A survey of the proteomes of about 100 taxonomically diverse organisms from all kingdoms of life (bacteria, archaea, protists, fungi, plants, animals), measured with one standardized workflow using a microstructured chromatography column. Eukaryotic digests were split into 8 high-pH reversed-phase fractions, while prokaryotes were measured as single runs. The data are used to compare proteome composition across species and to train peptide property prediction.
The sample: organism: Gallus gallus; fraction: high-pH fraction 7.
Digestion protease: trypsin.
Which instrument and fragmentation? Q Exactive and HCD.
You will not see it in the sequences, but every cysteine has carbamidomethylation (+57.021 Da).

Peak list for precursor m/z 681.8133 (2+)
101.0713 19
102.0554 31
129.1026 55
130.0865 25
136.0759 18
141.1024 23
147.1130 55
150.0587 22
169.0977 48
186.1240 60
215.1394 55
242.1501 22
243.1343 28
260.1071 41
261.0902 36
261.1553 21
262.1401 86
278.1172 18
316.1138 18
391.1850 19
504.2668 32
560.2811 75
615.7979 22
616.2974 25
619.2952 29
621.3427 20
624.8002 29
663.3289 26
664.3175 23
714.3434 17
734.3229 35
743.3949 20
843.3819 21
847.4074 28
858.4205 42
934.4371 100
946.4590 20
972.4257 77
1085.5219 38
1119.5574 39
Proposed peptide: KAEEQQEELQM
Confidence in the match: near certain
Competing matches: none
Modified residues: none
Precursor error: -0.9 ppm
Matched intensity: 23%
Protein match: Centrosomal protein 250 (CEP250, A0A8V0ZC94)
Location: 636-646
Neutral mass: 1361.612 Da
Termini: one end was not made by the enzyme
Order not shown by the fragments: K1-Q6
Fragment ions: 101.07 [imm(Q)]; 102.06 [imm(E)]; 150.06 [y1]; 260.11 [y2-H2O]; 261.09 [y2-NH3]; 278.12 [y2]; 714.34 [b6]; 843.38 [b7]; 972.43 [b8]; 1085.52 [b9]